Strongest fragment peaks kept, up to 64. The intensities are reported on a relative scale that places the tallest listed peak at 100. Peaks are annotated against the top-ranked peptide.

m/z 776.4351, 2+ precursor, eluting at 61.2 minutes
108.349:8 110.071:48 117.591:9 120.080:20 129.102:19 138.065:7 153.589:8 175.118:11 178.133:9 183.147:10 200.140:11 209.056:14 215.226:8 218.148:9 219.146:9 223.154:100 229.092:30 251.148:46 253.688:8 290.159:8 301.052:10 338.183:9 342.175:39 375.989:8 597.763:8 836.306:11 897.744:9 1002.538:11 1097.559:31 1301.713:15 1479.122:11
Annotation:
| m/z | ion |
|---|---|
| 218.148 | y2 +AK |
| 1002.538 | y11 |
| 1301.713 | y14 +SVI |
| 251.148 | b2 +HI |
| 338.183 | b3 +S |
| 129.102 | y1-H2O |
| 200.140 | y2-H2O |
| 223.154 | a2 |
| 110.071 | imm. H |
Rank 1: HISVIGAGAWGTALAK - 0.90
Mods: none
Mass error: -0.8 ppm
Intensity explained: 48%
Cleavages seen: 4 of 15
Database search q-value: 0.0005
Organism: Nitrospira moscoviensis
Precursor neutral mass: 1550.856 Da

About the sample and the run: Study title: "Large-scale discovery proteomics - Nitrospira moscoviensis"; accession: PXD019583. Source organism: Nitrospira moscoviensis. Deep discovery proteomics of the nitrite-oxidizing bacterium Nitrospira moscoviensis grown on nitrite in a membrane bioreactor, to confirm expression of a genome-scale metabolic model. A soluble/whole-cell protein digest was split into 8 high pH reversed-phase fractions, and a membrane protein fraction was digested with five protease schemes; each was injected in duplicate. The proteins were cleaved with trypsin. Mass spectrometer: Q Exactive.